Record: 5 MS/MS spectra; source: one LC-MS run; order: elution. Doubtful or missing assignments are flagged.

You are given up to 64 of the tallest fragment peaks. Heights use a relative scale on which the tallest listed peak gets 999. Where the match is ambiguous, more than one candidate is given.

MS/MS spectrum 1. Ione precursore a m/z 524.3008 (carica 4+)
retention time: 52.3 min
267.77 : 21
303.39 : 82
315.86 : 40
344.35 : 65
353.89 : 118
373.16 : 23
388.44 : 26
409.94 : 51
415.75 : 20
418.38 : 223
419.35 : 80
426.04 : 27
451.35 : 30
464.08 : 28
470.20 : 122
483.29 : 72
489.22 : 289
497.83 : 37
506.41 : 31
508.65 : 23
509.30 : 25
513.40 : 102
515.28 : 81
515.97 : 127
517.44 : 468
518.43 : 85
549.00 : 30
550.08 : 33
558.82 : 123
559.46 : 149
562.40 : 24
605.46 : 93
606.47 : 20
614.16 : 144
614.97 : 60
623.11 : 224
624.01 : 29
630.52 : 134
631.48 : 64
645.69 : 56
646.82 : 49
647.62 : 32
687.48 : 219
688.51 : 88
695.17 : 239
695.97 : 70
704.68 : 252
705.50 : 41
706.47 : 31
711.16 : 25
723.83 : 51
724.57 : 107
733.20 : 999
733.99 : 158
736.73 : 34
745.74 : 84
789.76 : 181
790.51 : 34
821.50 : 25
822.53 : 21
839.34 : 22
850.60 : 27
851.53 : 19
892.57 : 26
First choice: [TMTpro]-IVIGYQSHADTAT[Dehydrated]K[TMTpro]
Est. probability: 80%
Lower-ranked matches: [TMTpro]-IVIGYQSHADT[Dehydrated]ATK[TMTpro] - 5%
Too few site-determining ions to place the modification firmly.
Protein: Eukaryotic translation initiation factor 4E (EIF4E, P06730); Residues: 193-206; Measured neutral mass: 2093.174 Da
Interpreted peaks for the leading candidate:
267.77 : 21 "n/a"
303.39 : 82 "y3 2+"
315.86 : 40 "n/a"
344.35 : 65 "n/a"
353.89 : 118 "y4 2+"
373.16 : 23 "n/a"
388.44 : 26 "n/a"
409.94 : 51 "n/a"
415.75 : 20 "n/a"
418.38 : 223 "b1"
419.35 : 80 "b1 13C"
426.04 : 27 "n/a"
451.35 : 30 "y1"
464.08 : 28 "n/a"
470.20 : 122 "y10 3+"
483.29 : 72 "n/a"
489.22 : 289 "y11 3+"
497.83 : 37 "n/a"
506.41 : 31 "n/a"
508.65 : 23 "n/a"
509.30 : 25 "n/a"
513.40 : 102 "n/a"
515.28 : 81 "y7 2+"
515.97 : 127 "n/a"
517.44 : 468 "b2"
518.43 : 85 "b2 13C"
549.00 : 30 "n/a"
550.08 : 33 "n/a"
558.82 : 123 "y8 2+"
559.46 : 149 "n/a"
562.40 : 24 "n/a"
605.46 : 93 "y3"
606.47 : 20 "y3 13C"
614.16 : 144 "n/a"
614.97 : 60 "n/a"
623.11 : 224 "y9 2+"
624.01 : 29 "n/a"
630.52 : 134 "b3"
631.48 : 64 "b3 13C"
645.69 : 56 "n/a"
646.82 : 49 "n/a"
647.62 : 32 "n/a"
687.48 : 219 "b4"
688.51 : 88 "n/a"
695.17 : 239 "b10 2+"
695.97 : 70 "n/a"
704.68 : 252 "y10 2+"
705.50 : 41 "n/a"
706.47 : 31 "n/a"
711.16 : 25 "n/a"
723.83 : 51 "n/a"
724.57 : 107 "n/a"
733.20 : 999 "y11 2+"
733.99 : 158 "n/a"
736.73 : 34 "n/a"
745.74 : 84 "b11 2+"
789.76 : 181 "y12 2+"
790.51 : 34 "n/a"
821.50 : 25 "y5"
822.53 : 21 "n/a"
839.34 : 22 "n/a"
850.60 : 27 "b5"
851.53 : 19 "b5 13C"
892.57 : 26 "y6"

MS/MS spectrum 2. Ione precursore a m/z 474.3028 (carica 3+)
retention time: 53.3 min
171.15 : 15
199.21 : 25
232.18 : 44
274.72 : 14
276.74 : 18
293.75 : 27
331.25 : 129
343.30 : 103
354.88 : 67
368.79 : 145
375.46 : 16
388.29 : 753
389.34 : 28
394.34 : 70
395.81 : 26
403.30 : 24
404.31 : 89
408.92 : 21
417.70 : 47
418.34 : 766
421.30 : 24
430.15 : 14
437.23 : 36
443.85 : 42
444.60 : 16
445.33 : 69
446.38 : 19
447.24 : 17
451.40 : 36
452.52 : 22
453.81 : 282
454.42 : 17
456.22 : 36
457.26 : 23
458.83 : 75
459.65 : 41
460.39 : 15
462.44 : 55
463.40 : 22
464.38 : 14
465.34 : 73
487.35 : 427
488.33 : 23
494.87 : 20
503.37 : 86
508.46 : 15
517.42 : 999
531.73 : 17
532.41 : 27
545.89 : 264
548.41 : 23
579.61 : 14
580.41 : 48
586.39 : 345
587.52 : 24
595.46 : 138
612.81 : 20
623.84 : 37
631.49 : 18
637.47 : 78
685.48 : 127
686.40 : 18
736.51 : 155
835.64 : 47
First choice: K[TMTpro]FGVVVVGVGR
Est. probability: 95%
Lower-ranked matches: none
Formula: C60[13C]7H114N16[15N]2O15; Monoisotopic mass: 1419.8887 Da; Mass error: -1.5 ppm; Protein: Biliverdin reductase A (BLVRA, P53004); Residues: 8-18; Measured neutral mass: 1419.887 Da
Interpreted peaks:
171.15 : 15 "n/a"
199.21 : 25 "n/a"
232.18 : 44 "y2"
274.72 : 14 "n/a"
276.74 : 18 "n/a"
293.75 : 27 "y6 2+"
331.25 : 129 "y3"
343.30 : 103 "y7 2+"
354.88 : 67 "n/a"
368.79 : 145 "b4 2+"
375.46 : 16 "n/a"
388.29 : 753 "y4"
389.34 : 28 "y4 13C"
394.34 : 70 "n/a"
395.81 : 26 "n/a"
403.30 : 24 "n/a"
404.31 : 89 "n/a"
408.92 : 21 "n/a"
417.70 : 47 "n/a"
418.34 : 766 "b5 2+"
421.30 : 24 "y9 2+"
430.15 : 14 "n/a"
437.23 : 36 "n/a"
443.85 : 42 "n/a"
444.60 : 16 "n/a"
445.33 : 69 "n/a"
446.38 : 19 "n/a"
447.24 : 17 "n/a"
451.40 : 36 "n/a"
452.52 : 22 "n/a"
453.81 : 282 "n/a"
454.42 : 17 "n/a"
456.22 : 36 "n/a"
457.26 : 23 "n/a"
458.83 : 75 "n/a"
459.65 : 41 "n/a"
460.39 : 15 "n/a"
462.44 : 55 "n/a"
463.40 : 22 "n/a"
464.38 : 14 "n/a"
465.34 : 73 "n/a"
487.35 : 427 "y5"
488.33 : 23 "y5 13C"
494.87 : 20 "y10 2+"
503.37 : 86 "n/a"
508.46 : 15 "n/a"
517.42 : 999 "b7 2+"
531.73 : 17 "n/a"
532.41 : 27 "n/a"
545.89 : 264 "b8 2+"
548.41 : 23 "n/a"
579.61 : 14 "n/a"
580.41 : 48 "b2"
586.39 : 345 "y6"
587.52 : 24 "y6 13C"
595.46 : 138 "b9 2+"
612.81 : 20 "n/a"
623.84 : 37 "n/a"
631.49 : 18 "n/a"
637.47 : 78 "b3"
685.48 : 127 "y7"
686.40 : 18 "y7 13C"
736.51 : 155 "b4"
835.64 : 47 "b5"

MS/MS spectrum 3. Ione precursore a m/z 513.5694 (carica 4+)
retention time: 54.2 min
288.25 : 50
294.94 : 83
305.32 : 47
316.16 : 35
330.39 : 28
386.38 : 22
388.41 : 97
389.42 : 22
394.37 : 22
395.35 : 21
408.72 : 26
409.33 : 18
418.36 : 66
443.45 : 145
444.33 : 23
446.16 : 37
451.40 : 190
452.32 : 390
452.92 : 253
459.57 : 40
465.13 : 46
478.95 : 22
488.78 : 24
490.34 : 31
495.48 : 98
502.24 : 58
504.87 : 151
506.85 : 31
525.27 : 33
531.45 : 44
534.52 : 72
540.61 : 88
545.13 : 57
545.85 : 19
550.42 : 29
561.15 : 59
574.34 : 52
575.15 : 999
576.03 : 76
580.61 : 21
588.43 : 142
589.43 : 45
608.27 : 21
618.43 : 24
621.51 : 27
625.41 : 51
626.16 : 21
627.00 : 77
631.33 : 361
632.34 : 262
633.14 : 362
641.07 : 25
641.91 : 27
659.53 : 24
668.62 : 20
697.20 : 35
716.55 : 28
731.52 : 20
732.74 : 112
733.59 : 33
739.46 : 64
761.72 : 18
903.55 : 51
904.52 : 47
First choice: [TMTpro]-IIGAGK[TMTpro]PW[Dioxidation]HK[TMTpro]
Est. probability: 85%
Lower-ranked matches: none of these - 15%
Formula: C77[13C]21H158N18[15N]6O22; Monoisotopic mass: 2050.2509 Da; Mass error: -1.2 ppm; Protein: Cysteine and glycine-rich protein 2 (CSRP2, Q16527); Residues: 132-141; Measured neutral mass: 2050.248 Da
Interpreted peaks:
288.25 : 50 "n/a"
294.94 : 83 "y2 2+ or b3 2+"
305.32 : 47 "n/a"
316.16 : 35 "n/a"
330.39 : 28 "n/a"
386.38 : 22 "n/a"
388.41 : 97 "n/a"
389.42 : 22 "n/a"
394.37 : 22 "n/a"
395.35 : 21 "n/a"
408.72 : 26 "n/a"
409.33 : 18 "n/a"
418.36 : 66 "b1"
443.45 : 145 "n/a"
444.33 : 23 "n/a"
446.16 : 37 "n/a"
451.40 : 190 "y1"
452.32 : 390 "y4 2+"
452.92 : 253 "n/a"
459.57 : 40 "n/a"
465.13 : 46 "n/a"
478.95 : 22 "n/a"
488.78 : 24 "n/a"
490.34 : 31 "n/a"
495.48 : 98 "n/a"
502.24 : 58 "n/a"
504.87 : 151 "n/a"
506.85 : 31 "n/a"
525.27 : 33 "n/a"
531.45 : 44 "b2"
534.52 : 72 "n/a"
540.61 : 88 "n/a"
545.13 : 57 "n/a"
545.85 : 19 "n/a"
550.42 : 29 "n/a"
561.15 : 59 "n/a"
574.34 : 52 "n/a"
575.15 : 999 "b6 2+"
576.03 : 76 "n/a"
580.61 : 21 "n/a"
588.43 : 142 "y2 or b3"
589.43 : 45 "n/a"
608.27 : 21 "n/a"
618.43 : 24 "n/a"
621.51 : 27 "n/a"
625.41 : 51 "n/a"
626.16 : 21 "n/a"
627.00 : 77 "n/a"
631.33 : 361 "n/a"
632.34 : 262 "n/a"
633.14 : 362 "n/a"
641.07 : 25 "n/a"
641.91 : 27 "n/a"
659.53 : 24 "b4"
668.62 : 20 "n/a"
697.20 : 35 "n/a"
716.55 : 28 "b5"
731.52 : 20 "n/a"
732.74 : 112 "b8 2+ or y7 2+"
733.59 : 33 "n/a"
739.46 : 64 "n/a"
761.72 : 18 "n/a"
903.55 : 51 "y4"
904.52 : 47 "n/a"

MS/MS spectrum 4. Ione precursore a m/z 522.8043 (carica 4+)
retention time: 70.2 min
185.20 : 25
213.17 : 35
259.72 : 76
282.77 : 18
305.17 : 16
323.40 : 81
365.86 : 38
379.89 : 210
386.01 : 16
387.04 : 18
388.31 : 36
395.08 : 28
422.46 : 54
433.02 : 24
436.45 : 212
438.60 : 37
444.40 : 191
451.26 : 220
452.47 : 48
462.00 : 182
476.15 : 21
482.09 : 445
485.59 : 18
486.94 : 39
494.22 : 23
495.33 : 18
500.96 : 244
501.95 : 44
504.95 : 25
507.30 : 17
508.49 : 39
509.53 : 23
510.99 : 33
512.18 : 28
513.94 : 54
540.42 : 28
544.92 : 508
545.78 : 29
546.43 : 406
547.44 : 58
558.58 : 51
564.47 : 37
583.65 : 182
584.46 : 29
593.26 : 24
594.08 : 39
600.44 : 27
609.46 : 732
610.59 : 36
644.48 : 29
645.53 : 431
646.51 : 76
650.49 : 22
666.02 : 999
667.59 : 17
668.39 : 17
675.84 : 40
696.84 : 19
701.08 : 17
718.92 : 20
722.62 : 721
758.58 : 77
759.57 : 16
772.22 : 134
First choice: K[TMTpro]LVILEGELERAEER
Est. probability: 95%
Lower-ranked matches: none
Formula: C85[13C]7H159N23[15N]2O29; Monoisotopic mass: 2087.1911 Da; Mass error: -1.4 ppm; Protein: Tropomyosin alpha-4 chain (TPM4, P67936); Residues: 132-146; Measured neutral mass: 2087.188 Da
Interpreted peaks:
185.20 : 25 "n/a"
213.17 : 35 "n/a"
259.72 : 76 "n/a"
282.77 : 18 "n/a"
305.17 : 16 "n/a"
323.40 : 81 "b3 2+"
365.86 : 38 "n/a"
379.89 : 210 "b4 2+"
386.01 : 16 "n/a"
387.04 : 18 "n/a"
388.31 : 36 "n/a"
395.08 : 28 "n/a"
422.46 : 54 "n/a"
433.02 : 24 "n/a"
436.45 : 212 "b5 2+"
438.60 : 37 "n/a"
444.40 : 191 "y11 3+"
451.26 : 220 "n/a"
452.47 : 48 "n/a"
462.00 : 182 "n/a"
476.15 : 21 "n/a"
482.09 : 445 "y12 3+"
485.59 : 18 "n/a"
486.94 : 39 "n/a"
494.22 : 23 "n/a"
495.33 : 18 "n/a"
500.96 : 244 "b6 2+"
501.95 : 44 "n/a"
504.95 : 25 "n/a"
507.30 : 17 "n/a"
508.49 : 39 "n/a"
509.53 : 23 "n/a"
510.99 : 33 "n/a"
512.18 : 28 "n/a"
513.94 : 54 "n/a"
540.42 : 28 "n/a"
544.92 : 508 "y9 2+"
545.78 : 29 "n/a"
546.43 : 406 "b2"
547.44 : 58 "b2 13C"
558.58 : 51 "n/a"
564.47 : 37 "n/a"
583.65 : 182 "n/a"
584.46 : 29 "n/a"
593.26 : 24 "n/a"
594.08 : 39 "b8 2+"
600.44 : 27 "n/a"
609.46 : 732 "y10 2+"
610.59 : 36 "n/a"
644.48 : 29 "n/a"
645.53 : 431 "b3"
646.51 : 76 "b3 13C"
650.49 : 22 "b9 2+"
666.02 : 999 "y11 2+"
667.59 : 17 "n/a"
668.39 : 17 "n/a"
675.84 : 40 "n/a"
696.84 : 19 "n/a"
701.08 : 17 "n/a"
718.92 : 20 "n/a"
722.62 : 721 "y12 2+"
758.58 : 77 "b4"
759.57 : 16 "b4 13C"
772.22 : 134 "y13 2+"

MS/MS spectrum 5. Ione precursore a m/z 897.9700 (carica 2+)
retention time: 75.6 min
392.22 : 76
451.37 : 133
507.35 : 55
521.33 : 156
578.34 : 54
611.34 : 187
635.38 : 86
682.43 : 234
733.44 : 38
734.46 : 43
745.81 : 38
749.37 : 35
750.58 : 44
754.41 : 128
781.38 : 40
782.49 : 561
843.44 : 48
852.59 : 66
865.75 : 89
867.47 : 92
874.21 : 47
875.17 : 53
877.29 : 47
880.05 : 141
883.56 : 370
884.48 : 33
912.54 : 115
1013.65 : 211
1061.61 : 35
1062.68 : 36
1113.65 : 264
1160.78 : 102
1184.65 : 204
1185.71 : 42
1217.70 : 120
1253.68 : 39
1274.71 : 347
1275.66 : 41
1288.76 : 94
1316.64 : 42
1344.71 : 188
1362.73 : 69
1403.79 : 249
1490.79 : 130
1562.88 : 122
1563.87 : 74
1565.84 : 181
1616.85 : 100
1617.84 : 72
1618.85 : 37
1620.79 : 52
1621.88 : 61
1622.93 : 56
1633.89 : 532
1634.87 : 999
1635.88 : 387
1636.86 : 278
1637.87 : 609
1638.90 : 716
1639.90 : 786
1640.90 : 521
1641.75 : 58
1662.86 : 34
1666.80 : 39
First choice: [TMTpro]-SEGGFIW[Dioxidation]AC[Carbamidomethyl]K[TMTpro]
Est. probability: 90%
Lower-ranked matches: none
Formula: C68[13C]14H125N15[15N]4O23S; Monoisotopic mass: 1793.9268 Da; Mass error: -0.7 ppm; Protein: Isocitrate dehydrogenase [NADP] cytoplasmic (IDH1, O75874); Residues: 261-270; Measured neutral mass: 1793.925 Da
Interpreted peaks:
392.22 : 76 "b1"
451.37 : 133 "y1"
507.35 : 55 "y5 2+"
521.33 : 156 "b2"
578.34 : 54 "b3"
611.34 : 187 "y2"
635.38 : 86 "b4"
682.43 : 234 "y3"
733.44 : 38 "n/a"
734.46 : 43 "n/a"
745.81 : 38 "n/a"
749.37 : 35 "n/a"
750.58 : 44 "n/a"
754.41 : 128 "n/a"
781.38 : 40 "n/a"
782.49 : 561 "b5"
843.44 : 48 "n/a"
852.59 : 66 "n/a"
865.75 : 89 "n/a"
867.47 : 92 "n/a"
874.21 : 47 "n/a"
875.17 : 53 "n/a"
877.29 : 47 "n/a"
880.05 : 141 "n/a"
883.56 : 370 "n/a"
884.48 : 33 "n/a"
912.54 : 115 "n/a"
1013.65 : 211 "y5"
1061.61 : 35 "n/a"
1062.68 : 36 "n/a"
1113.65 : 264 "b7"
1160.78 : 102 "y6"
1184.65 : 204 "b8"
1185.71 : 42 "b8 13C"
1217.70 : 120 "y7"
1253.68 : 39 "n/a"
1274.71 : 347 "y8"
1275.66 : 41 "y8 13C"
1288.76 : 94 "n/a"
1316.64 : 42 "a9"
1344.71 : 188 "b9"
1362.73 : 69 "n/a"
1403.79 : 249 "y9"
1490.79 : 130 "n/a"
1562.88 : 122 "n/a"
1563.87 : 74 "n/a"
1565.84 : 181 "n/a"
1616.85 : 100 "n/a"
1617.84 : 72 "n/a"
1618.85 : 37 "n/a"
1620.79 : 52 "n/a"
1621.88 : 61 "n/a"
1622.93 : 56 "n/a"
1633.89 : 532 "n/a"
1634.87 : 999 "n/a"
1635.88 : 387 "n/a"
1636.86 : 278 "n/a"
1637.87 : 609 "n/a"
1638.90 : 716 "n/a"
1639.90 : 786 "n/a"
1640.90 : 521 "n/a"
1641.75 : 58 "n/a"
1662.86 : 34 "n/a"
1666.80 : 39 "n/a"

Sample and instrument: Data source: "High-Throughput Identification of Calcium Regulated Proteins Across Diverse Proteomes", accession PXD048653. The specimen is from Homo sapiens. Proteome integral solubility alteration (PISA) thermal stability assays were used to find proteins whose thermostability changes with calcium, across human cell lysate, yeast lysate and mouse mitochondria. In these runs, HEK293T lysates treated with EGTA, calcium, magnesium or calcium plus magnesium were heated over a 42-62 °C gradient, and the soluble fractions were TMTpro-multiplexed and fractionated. Experimental condition: strain: HEK293T; material: cell lysate, soluble fraction after heating; treatment: thermal gradient 42-62 °C (PISA); fraction: 2. The digesting enzyme was trypsin. Note that the data were acquired on Orbitrap Eclipse with CID fragmentation. Low-resolution MS/MS; allow 0.5 m/z on fragment masses.